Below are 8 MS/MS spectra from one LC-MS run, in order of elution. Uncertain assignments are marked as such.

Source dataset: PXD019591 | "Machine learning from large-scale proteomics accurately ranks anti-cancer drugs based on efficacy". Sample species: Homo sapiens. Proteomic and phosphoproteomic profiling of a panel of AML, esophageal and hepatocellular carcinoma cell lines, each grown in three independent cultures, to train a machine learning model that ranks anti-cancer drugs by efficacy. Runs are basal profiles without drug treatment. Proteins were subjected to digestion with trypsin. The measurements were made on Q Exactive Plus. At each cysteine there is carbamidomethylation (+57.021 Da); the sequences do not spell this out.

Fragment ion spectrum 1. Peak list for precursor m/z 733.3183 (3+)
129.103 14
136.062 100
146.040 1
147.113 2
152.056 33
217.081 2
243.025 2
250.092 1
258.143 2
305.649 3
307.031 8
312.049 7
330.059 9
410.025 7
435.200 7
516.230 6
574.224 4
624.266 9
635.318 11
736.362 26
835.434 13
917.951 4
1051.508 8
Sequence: KSEAGHASS[Phospho]PDSEVTSLCQK 0.65 / KSEAGHAS[Phospho]SPDSEVTSLCQK 0.15 / KS[Phospho]EAGHASSPDSEVTSLCQK 0.05
Taxon: Homo sapiens
Assigned peaks under the best match: 129.10 -> y1-H2O; 147.11 -> y1; 258.14 -> y2-NH3; 305.65 -> b6++; 435.20 -> y3; 574.22 -> b11++; 635.32 -> y5; 736.36 -> y6; 835.43 -> y7; 1051.51 -> y9

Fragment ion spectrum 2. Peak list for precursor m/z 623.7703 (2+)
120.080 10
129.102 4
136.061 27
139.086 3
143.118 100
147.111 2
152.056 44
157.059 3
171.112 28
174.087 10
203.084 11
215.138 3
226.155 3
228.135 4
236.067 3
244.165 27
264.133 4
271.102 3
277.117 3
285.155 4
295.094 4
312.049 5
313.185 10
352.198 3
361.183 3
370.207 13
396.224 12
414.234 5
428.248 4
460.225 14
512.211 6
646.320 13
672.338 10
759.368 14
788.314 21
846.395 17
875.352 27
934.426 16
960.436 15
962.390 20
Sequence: GLNSSFETS[Phospho]PK 0.95
Chemical formula: C50H80N13O22P
Taxon: Homo sapiens
Assigned peaks: 120.08 -> immonium F; 129.10 -> y1-H2O; 143.12 -> a2; 147.11 -> y1; 171.11 -> b2; 226.16 -> y2-H2O; 228.14 -> LN internal; 244.17 -> y2; 277.12 -> FE internal; 285.16 -> b3; 313.19 -> y3-H3PO4; 414.23 -> y4-H3PO4; 512.21 -> y4; 788.31 -> y6; 875.35 -> y7; 962.39 -> y8

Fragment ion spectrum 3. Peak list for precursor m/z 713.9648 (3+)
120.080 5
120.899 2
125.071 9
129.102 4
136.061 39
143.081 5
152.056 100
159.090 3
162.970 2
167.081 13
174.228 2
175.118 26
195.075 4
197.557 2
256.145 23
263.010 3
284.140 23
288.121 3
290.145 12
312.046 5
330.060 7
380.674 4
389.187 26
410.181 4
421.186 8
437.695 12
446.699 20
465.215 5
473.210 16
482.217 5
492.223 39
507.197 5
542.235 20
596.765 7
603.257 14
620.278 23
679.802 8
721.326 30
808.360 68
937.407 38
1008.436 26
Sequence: AAPWGSNPS[Phospho]PSAESTQAMDR 0.95
Chemical formula: C85H131N26O35PS
Taxon: Homo sapiens
Assigned peaks: 125.07 -> b2-H2O; 143.08 -> b2; 159.09 -> immonium W; 175.12 -> y1; 256.15 -> PW-CO internal; 284.14 -> PW internal; 290.15 -> y2; 421.19 -> y3; 492.22 -> y4; 542.24 -> PWGSN internal; 596.77 -> y11++; 603.26 -> y5-NH3; 620.28 -> y5; 679.80 -> y13-H3PO4++; 721.33 -> y6; 808.36 -> y7; 937.41 -> y8; 1008.44 -> y9

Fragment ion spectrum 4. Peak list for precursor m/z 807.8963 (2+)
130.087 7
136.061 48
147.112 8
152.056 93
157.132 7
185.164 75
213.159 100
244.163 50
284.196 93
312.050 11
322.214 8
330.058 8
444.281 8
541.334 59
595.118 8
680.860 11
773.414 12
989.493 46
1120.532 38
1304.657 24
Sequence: IVALMDTYS[Phospho]PSLPK 0.95
Chemical formula: C70H116N15O24PS
Taxon: Homo sapiens
Assigned peaks: 130.09 -> y1-NH3; 147.11 -> y1; 185.16 -> a2; 213.16 -> b2; 244.16 -> y2; 284.20 -> b3; 444.28 -> y4; 541.33 -> y5; 773.41 -> y7-H3PO4; 989.49 -> y9-H3PO4; 1120.53 -> y10-H3PO4; 1304.66 -> y12-H3PO4

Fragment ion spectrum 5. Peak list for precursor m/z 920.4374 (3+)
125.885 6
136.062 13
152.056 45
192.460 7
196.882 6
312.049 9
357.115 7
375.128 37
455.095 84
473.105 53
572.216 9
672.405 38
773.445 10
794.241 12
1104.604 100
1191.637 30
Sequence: GNSSS[Phospho]PAPAASITSM[Oxidation]LSPSFTPTSVIR 0.30 / GNSS[Phospho]SPAPAASITSM[Oxidation]LSPSFTPTSVIR 0.05 / GNS[Phospho]SSPAPAASITSM[Oxidation]LSPSFTPTSVIR 0.05 / GNSSSPAPAAS[Phospho]ITSM[Oxidation]LSPSFTPTSVIR 0.05
Assigned peaks under the best match: 672.41 -> y6; 773.45 -> y7; 1104.60 -> y10; 1191.64 -> y11

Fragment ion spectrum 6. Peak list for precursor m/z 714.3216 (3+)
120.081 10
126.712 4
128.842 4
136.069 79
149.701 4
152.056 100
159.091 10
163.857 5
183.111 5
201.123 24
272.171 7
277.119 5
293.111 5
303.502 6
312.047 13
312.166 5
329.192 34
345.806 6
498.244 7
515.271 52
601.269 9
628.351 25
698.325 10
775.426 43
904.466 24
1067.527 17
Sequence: EVPHSS[Phospho]PPYYEFLWGPR 0.65 / EVPHS[Phospho]SPPYYEFLWGPR 0.20 / EVPHSSPPY[Phospho]YEFLWGPR 0.05
Taxon: Homo sapiens
Assigned peaks under the best match: 120.08 -> immonium F; 159.09 -> immonium W; 201.12 -> a2; 272.17 -> y2; 277.12 -> EF internal; 293.11 -> YE internal; 312.17 -> y3-NH3; 329.19 -> y3; 498.24 -> y4-NH3; 515.27 -> y4; 628.35 -> y5; 775.43 -> y6; 904.47 -> y7; 1067.53 -> y8

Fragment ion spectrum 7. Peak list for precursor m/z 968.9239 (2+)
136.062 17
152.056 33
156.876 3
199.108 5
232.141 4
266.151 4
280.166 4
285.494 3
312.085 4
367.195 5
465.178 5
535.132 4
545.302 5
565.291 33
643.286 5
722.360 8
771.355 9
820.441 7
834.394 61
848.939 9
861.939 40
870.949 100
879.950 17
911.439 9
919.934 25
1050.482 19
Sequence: TPVS[Phospho]PVKFS[Phospho]PGDFWGR 0.90
Chemical formula: C84H123N21O28P2
Taxon: Homo sapiens
Assigned peaks: 199.11 -> b2; 232.14 -> y2; 280.17 -> b3-H2O; 367.20 -> b4-H3PO4; 465.18 -> b4; 565.29 -> y4; 643.29 -> b6-H2O; 771.36 -> y13-H3PO4++; 834.39 -> y7; 919.93 -> precursor-H3PO4++; 1050.48 -> y9-H3PO4

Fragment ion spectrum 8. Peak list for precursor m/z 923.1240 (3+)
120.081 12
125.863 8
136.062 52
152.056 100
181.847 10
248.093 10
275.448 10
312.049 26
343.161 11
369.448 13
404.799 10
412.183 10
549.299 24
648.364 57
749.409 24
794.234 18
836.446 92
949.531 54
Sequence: IGDGLS[Phospho]PLPHLTESSSFLSTVTSVSR 0.30 / IGDGLSPLPHLTES[Phospho]SSFLSTVTSVSR 0.10 / IGDGLSPLPHLTESS[Phospho]SFLSTVTSVSR 0.10 / IGDGLSPLPHLTESSS[Phospho]FLSTVTSVSR 0.05
Assigned peaks under the best match: 120.08 -> immonium F; 343.16 -> b4; 549.30 -> y5; 648.36 -> y6; 749.41 -> y7; 836.45 -> y8; 949.53 -> y9